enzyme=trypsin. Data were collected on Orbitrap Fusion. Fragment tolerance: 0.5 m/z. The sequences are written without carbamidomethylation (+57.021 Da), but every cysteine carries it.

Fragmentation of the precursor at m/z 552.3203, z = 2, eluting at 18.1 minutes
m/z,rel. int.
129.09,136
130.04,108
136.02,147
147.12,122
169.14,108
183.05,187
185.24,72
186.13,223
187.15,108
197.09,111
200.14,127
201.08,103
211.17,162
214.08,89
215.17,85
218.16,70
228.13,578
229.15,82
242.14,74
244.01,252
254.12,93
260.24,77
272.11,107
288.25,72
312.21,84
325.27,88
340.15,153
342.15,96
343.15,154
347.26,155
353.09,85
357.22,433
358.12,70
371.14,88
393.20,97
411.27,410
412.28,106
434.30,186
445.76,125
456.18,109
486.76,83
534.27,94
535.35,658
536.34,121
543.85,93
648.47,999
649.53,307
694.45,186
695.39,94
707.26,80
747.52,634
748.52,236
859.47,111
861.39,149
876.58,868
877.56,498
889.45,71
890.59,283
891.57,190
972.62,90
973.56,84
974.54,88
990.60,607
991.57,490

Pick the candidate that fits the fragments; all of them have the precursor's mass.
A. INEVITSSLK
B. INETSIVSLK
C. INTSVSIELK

Choose A, INEVITSSLK. Matched b and y ions: 12 for A, 8 for B and 5 for C.

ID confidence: very strong, 99%
Marked peaks: 129.09 -> y1-H2O, 147.12 -> y1, 200.14 -> a2, 211.17 -> b2-NH3, 228.13 -> b2, 242.14 -> y2-H2O, 260.24 -> y2, 340.15 -> b3-NH3, 347.26 -> y3, 357.22 -> b3, 358.12 -> b3+i, 434.30 -> y4, 456.18 -> b4, 535.35 -> y5, 536.34 -> y5+i, 648.47 -> y6, 649.53 -> y6+i, 747.52 -> y7, 748.52 -> y7+i, 859.47 -> y8-NH3, 876.58 -> y8, 877.56 -> y8+i, 972.62 -> y9-H2O, 990.60 -> y9, 991.57 -> y9+i